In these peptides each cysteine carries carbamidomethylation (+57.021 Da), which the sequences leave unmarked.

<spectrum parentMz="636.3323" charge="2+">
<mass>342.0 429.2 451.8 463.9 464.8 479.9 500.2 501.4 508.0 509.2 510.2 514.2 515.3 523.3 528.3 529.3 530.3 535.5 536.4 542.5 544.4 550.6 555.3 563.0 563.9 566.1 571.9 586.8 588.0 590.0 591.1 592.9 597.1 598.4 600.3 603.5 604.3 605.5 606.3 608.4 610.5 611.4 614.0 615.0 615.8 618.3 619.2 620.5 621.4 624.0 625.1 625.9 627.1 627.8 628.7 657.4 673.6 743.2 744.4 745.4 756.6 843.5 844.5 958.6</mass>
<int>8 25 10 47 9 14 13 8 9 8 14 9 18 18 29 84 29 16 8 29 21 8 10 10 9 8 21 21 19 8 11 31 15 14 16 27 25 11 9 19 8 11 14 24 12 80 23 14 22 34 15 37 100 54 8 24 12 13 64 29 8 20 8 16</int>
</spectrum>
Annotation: {"529.3": "y5", "657.4": "y6", "744.4": "y7", "843.5": "y8", "958.6": "y9", "544.4": "y10++", "592.9": "y11++", "429.2": "b4", "528.3": "b5", "743.2": "b7", "510.2": "b5-H2O", "500.2": "a5", "627.1": "parent-H2O++", "530.3": "y5 isotope", "745.4": "y7 isotope", "844.5": "y8 isotope"}
What it could be:
- SPEDVSKPSGLR (99%)
Chemical formula: C53H90N16O20 | Calculated monoisotopic mass: 1270.6517 Da | Precursor error: -1.3 ppm | Share of listed intensity explained: 38% | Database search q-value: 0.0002 | Source protein: Dynamin-related GTPase (CHLRE_02g079550v5, A0A2K3E0G2) | Protein positions: 353-364 | Protein's organism: Chlamydomonas reinhardtii | Residues the ladder does not order: P8-R12

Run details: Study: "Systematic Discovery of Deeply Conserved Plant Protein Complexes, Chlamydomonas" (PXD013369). Sample species: Chlamydomonas reinhardtii. Experimental condition: run type: fraction series; strain: UTEX 2337 (cell wall-less); material: whole cells; extract: nuclear extract (CelLytic PN kit); method: size exclusion fractionation (BioSep-SEC-s4000), Orbitrap Fusion; fraction: 14. Protease used: trypsin. MS2 resolution: low (0.5 m/z tolerance).